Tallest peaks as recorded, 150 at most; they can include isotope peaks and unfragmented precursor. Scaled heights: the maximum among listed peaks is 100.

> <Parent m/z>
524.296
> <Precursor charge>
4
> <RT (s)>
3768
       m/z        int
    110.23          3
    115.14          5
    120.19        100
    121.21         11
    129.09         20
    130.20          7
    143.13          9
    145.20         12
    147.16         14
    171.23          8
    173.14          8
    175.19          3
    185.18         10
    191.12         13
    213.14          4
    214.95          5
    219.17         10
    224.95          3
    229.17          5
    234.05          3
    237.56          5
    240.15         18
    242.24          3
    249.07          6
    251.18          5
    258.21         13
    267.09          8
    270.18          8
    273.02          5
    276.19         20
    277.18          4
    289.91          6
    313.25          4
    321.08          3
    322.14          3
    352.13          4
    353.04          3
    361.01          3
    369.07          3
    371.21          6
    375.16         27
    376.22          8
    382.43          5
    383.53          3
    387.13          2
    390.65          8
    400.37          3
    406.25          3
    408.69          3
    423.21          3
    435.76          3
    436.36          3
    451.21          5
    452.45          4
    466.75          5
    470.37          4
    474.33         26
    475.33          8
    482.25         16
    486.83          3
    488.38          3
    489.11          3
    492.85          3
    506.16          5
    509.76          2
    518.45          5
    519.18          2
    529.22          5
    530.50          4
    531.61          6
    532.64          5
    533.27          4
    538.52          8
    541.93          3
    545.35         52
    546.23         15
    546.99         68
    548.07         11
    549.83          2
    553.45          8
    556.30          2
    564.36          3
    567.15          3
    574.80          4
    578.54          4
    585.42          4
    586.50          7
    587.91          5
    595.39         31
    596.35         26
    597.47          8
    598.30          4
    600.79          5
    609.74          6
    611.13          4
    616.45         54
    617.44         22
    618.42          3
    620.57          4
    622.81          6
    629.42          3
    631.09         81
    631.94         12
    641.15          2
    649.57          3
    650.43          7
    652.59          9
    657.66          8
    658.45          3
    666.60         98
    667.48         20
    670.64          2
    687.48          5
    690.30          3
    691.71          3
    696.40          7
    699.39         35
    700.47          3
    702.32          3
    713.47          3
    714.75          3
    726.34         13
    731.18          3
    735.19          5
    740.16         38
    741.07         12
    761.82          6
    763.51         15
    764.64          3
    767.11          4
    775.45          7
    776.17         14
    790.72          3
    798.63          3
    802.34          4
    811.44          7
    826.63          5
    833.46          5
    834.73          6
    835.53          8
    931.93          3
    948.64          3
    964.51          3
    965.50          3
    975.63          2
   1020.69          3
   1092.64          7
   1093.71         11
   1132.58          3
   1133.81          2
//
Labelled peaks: 147.16 (y1); 276.19 (y2); 375.16 (y3); 474.33 (y4); 545.35 (y5); 616.45 (y6); 763.51 (y7); 313.25 (b3); 400.37 (b4); 713.47 (b7); 826.63 (b8); 482.25 (b9²⁺); 1092.64 (b10); 546.99 (b10²⁺); 595.39 (b11²⁺); 631.09 (b12²⁺); 666.60 (b13²⁺); 740.16 (b14²⁺); 129.09 (y1-H2O); 258.21 (y2-H2O); 120.19 (immonium F); 376.22 (y3 isotope); 475.33 (y4 isotope); 546.23 (y5 isotope); 617.44 (y6 isotope); 764.64 (y7 isotope)
Shortlist:
  KALSELAIHEPAAFAAVVEK, 99%
Modifications: none | Calculated monoisotopic mass: 2093.1521 Da | Share of listed intensity explained: 52% | Protein match: Large ribosomal subunit protein bL20 (rplT, A9W371) | Residues: 93-112 | Organism: Methylorubrum extorquens | Neutral mass: 2093.155 Da | Stretches of unproven order: K1-L3, E5-A7

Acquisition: Species: Methylorubrum extorquens PA1. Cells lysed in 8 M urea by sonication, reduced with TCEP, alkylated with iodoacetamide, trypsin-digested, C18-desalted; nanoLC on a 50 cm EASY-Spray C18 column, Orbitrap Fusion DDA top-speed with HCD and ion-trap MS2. The digesting enzyme was trypsin. Which instrument and fragmentation? Orbitrap Fusion and HCD. Expect fragment mass errors of up to 0.5 m/z.